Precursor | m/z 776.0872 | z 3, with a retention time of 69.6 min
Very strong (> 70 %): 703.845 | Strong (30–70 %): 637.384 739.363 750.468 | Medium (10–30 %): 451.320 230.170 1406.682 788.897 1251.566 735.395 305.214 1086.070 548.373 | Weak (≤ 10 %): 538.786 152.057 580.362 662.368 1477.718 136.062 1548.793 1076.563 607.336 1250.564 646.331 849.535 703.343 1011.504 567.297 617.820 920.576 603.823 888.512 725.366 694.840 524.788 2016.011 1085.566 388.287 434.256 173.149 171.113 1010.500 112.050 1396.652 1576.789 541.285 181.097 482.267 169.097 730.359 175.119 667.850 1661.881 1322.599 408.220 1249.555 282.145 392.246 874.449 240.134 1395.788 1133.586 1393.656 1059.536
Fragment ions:
- 703.845: b12++
- 637.384: y3+
- 739.363: b13++
- 750.468: y4+
- 451.320: y1+
- 1406.682: b12+
- 788.897: b14++
- 305.214: whole tag
- 538.786: b8++
- 580.362: y2+
- 1477.718: b13+
- 1548.793: a14+
- 1076.563: b8+
- 646.331: b11++
- 849.535: y5+
- 567.297: b9++
- 617.820: b10++
- 920.576: y6+
- 694.840: b12-H2O++
- 171.113: internal-AV
- 1576.789: b14+
- 730.359: b13-H2O++
- 1133.586: b9+
- 1059.536: b8-NH3+
Proposed peptide: (tmtpro)-ARETGGAEGTGDAVLGEK(tmtpro)
Conf.: very strong
PTMs: a TMTpro tag on the N-terminus and a TMTpro tag on K18 | Calculated monoisotopic mass: 2325.2421 Da | Precursor mass error: -1.0 ppm | Matched intensity: 64% | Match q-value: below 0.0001 | Protein match: A-kinase anchor protein 1, mitochondrial (AKAP1, Q92667) | Location: 196-213 | Organism: Homo sapiens | Neutral mass: 2325.240 Da

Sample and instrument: The sample derives from Homo sapiens. Enzyme used for proteolysis: trypsin. MS2 spectra: HCD, acquired on Orbitrap Exploris 480.